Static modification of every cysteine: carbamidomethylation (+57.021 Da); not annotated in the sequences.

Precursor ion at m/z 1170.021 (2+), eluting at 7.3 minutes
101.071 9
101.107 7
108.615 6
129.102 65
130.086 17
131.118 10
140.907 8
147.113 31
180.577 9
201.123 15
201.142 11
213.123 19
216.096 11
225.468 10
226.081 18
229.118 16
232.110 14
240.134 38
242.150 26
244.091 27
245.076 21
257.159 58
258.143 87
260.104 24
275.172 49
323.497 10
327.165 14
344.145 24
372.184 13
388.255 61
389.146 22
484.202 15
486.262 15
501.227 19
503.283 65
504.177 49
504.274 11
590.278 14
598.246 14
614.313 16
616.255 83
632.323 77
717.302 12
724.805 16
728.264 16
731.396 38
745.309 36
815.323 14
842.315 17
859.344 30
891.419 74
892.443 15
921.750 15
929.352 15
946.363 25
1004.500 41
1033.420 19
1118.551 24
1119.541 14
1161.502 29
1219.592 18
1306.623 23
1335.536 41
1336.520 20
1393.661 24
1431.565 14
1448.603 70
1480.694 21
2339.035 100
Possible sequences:
1) KENEDENSSSTNLCVEDLQK (0.99)
Share of listed intensity explained: 89%; Bonds covered: 18 of 19; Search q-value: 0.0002; Neutral mass: 2338.027 Da; Residues whose order the peaks leave open: K1-E2
Peak identities: y1 (147.11); y2 (275.17); y3 (388.26); y4 (503.28); y5 (632.32); y6 (731.40); y7 (891.42); y8 (1004.50); y9 (1118.55); y10 (1219.59); y11 (1306.62); y12 (1393.66); y13 (1480.69); b2 (258.14); b3 (372.18); b4 (501.23); b5 (616.26); b6 (745.31); b7 (859.34); b8 (946.36); b9 (1033.42); b12 (1335.54); b13 (1448.60); b13++ (724.81); y1-H2O (129.10); y1-NH3 (130.09); y2-H2O (257.16); y4-NH3 (486.26); y5-H2O (614.31); b2-H2O (240.13); b4-NH3 (484.20); b5-H2O (598.25); b6-NH3 (728.26); b7-NH3 (842.32); b8-NH3 (929.35); b13-NH3 (1431.57); a1 (101.11); a6 (717.30); p-NH3++ (1161.50); p (2339.04); internal VE-CO (201.12); internal TN (216.10); internal EN-H2O (226.08); internal VE (229.12); internal CV-CO (232.11); internal LQ (242.15); internal EN (244.09); internal ED (245.08); internal CV (260.10); internal VED (344.15); internal CVE (389.15); internal CVED (504.18); immonium Q (101.07)

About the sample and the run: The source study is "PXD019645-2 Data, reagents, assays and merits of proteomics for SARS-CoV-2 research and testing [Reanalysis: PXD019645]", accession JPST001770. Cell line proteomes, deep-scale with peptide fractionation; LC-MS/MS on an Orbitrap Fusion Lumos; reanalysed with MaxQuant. The protease used was trypsin. Data acquired on Orbitrap Fusion Lumos.